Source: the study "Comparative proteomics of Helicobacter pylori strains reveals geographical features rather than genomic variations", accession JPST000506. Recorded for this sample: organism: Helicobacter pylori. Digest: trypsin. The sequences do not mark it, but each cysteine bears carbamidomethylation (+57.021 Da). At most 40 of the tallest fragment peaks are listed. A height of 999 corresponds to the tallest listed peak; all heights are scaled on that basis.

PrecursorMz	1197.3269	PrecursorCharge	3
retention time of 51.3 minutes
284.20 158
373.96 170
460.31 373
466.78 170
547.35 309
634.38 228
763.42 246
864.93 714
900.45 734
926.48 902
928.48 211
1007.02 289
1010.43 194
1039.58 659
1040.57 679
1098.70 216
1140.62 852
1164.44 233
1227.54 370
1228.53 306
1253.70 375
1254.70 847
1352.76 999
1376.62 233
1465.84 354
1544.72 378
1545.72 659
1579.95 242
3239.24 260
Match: no peptide assigned
Precursor neutral mass: 3588.959 Da